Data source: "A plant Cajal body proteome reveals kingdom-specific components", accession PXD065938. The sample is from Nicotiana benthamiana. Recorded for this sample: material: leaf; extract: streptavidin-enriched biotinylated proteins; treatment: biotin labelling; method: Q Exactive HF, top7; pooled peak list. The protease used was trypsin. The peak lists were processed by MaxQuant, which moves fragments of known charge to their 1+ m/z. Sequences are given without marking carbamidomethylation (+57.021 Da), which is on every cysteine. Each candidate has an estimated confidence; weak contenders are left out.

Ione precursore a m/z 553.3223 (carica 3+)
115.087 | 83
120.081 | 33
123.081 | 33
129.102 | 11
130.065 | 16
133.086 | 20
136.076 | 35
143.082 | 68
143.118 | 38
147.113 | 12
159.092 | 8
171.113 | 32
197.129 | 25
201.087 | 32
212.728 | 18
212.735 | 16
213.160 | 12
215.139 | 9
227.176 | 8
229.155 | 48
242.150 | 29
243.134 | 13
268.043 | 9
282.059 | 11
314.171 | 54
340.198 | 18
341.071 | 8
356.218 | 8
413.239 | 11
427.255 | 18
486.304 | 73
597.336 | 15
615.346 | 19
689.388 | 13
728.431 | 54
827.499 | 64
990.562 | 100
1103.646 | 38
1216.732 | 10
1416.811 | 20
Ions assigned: y(1) = 147.113 | y(4) = 486.304 | y(5) = 615.346 | y(6) = 728.431 | y(7) = 827.499 | y(8) = 990.562 | y(9) = 1103.646 | y(10) = 1216.732 | y(12) = 1416.811 | b(2) = 143.082 | b(3) = 242.150 | y(1)-H2O = 129.102 | y(5)-H2O = 597.336 | a(2) = 115.087 | internal AV-CO = 143.118 | internal AV = 171.113 | internal AE = 201.087 | internal VL = 213.160 | internal EL-CO = 215.139 | internal LL = 227.176 | internal EL = 243.134 | internal AEL = 314.171 | internal PNK = 340.198 | internal ELL = 356.218 | internal VAEL = 413.239 | internal AELL = 427.255 | imm(Y) = 136.076
Possible peptides:
- AAVAELLYVLEPNKK | 0.99
Modifications: none
Elemental formula: C77H128N18O22
Calculated mass: 1656.9451 Da
Mass error: +0.0 ppm
Matched intensity: 77%
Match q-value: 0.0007
Measured neutral mass: 1656.945 Da
Residues whose order the peaks leave open: A4-E5, P12-K14